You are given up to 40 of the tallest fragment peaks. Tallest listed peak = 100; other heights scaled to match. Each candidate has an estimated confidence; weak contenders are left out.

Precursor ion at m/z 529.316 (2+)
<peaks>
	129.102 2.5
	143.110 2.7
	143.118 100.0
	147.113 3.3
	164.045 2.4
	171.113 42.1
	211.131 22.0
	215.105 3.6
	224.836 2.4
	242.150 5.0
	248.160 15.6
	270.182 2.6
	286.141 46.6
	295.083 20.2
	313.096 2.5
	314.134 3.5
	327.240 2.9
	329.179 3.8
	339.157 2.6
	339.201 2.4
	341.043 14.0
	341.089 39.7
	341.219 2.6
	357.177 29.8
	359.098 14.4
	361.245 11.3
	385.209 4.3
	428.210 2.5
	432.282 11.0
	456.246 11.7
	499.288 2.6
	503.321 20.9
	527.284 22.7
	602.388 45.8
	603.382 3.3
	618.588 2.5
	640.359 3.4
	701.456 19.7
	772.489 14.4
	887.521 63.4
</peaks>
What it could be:
- AVDAVVAAITK, confident
Modifications: none | Theoretical neutral mass: 1056.6179 Da | Bonds covered: 9 of 10 | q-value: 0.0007 | Observed mass: 1056.617 Da
Annotated peaks:
<peaks>
	129.102 2.5 <y1-18>
	143.110 2.7 <?>
	143.118 100.0 <a2>
	147.113 3.3 <y1>
	164.045 2.4 <?>
	171.113 42.1 <b2>
	211.131 22.0 <?>
	215.105 3.6 <internal VD>
	224.836 2.4 <?>
	242.150 5.0 <internal VAA>
	248.160 15.6 <y2>
	270.182 2.6 <internal AVV>
	286.141 46.6 <b3>
	295.083 20.2 <?>
	313.096 2.5 <?>
	314.134 3.5 <?>
	327.240 2.9 <?>
	329.179 3.8 <?>
	339.157 2.6 <?>
	339.201 2.4 <?>
	341.043 14.0 <?>
	341.089 39.7 <?>
	341.219 2.6 <internal AVVA>
	357.177 29.8 <b4>
	359.098 14.4 <?>
	361.245 11.3 <y3>
	385.209 4.3 <internal VDAV>
	428.210 2.5 <?>
	432.282 11.0 <y4>
	456.246 11.7 <b5>
	499.288 2.6 <?>
	503.321 20.9 <y5>
	527.284 22.7 <?>
	602.388 45.8 <y6>
	603.382 3.3 <?>
	618.588 2.5 <?>
	640.359 3.4 <?>
	701.456 19.7 <y7>
	772.489 14.4 <y8>
	887.521 63.4 <y9>
</peaks>

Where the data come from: enzyme=trypsin. Peptides were fragmented with HCD and the spectra were recorded on Q Exactive.